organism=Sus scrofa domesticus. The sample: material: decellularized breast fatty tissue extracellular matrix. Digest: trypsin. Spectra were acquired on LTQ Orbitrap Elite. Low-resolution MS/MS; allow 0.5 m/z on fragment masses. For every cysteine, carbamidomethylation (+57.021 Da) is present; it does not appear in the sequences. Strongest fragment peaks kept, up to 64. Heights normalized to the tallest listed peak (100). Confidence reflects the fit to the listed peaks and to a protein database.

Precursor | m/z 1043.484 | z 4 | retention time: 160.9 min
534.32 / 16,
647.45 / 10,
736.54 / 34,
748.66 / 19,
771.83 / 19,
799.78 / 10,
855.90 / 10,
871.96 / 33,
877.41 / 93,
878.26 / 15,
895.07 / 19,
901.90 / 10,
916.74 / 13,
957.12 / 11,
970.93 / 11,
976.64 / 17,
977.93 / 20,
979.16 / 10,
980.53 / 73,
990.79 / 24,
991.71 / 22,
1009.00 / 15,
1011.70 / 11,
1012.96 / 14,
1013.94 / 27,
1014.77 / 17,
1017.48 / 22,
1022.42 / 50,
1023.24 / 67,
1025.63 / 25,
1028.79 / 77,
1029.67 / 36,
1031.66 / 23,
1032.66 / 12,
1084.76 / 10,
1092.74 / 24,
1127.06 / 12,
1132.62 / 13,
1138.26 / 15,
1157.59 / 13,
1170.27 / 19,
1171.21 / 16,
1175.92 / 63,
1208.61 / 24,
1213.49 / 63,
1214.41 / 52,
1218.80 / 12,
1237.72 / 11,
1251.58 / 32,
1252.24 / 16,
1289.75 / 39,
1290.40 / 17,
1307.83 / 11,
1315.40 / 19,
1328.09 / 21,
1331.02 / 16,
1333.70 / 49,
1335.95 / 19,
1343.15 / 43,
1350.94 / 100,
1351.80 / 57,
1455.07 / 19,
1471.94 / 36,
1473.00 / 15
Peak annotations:
534.32	y4
647.45	y5
1218.80	y10
1471.94	y13
736.54	y13(2+)
748.66	b12(2+)
977.93	b17(2+)
1084.76	b19(2+)
1315.40	b23(2+)
877.41	b23(3+)
1350.94	b24(2+)
1175.92	b32(3+)
1251.58	b34(3+)
1213.49	b33(3+) or b21-H2O(2+)
1473.00	y13 M+1
Candidate: NHEEEMRDLQNVSTGDVNVEM(+15.99)NAAPGVDLTELLNNMR [long shot, 20%]; alternatively NHEEEM(+15.99)RDLQNVSTGDVNVEMNAAPGVDLTELLNNMR [long shot, 10%]; alternatively NHEEEMRDLQNVSTGDVNVEMNAAP(+15.99)GVDLTELLNNMR [long shot, 5%]
The fragments leave the site open.
Neutral mass: 4169.907 Da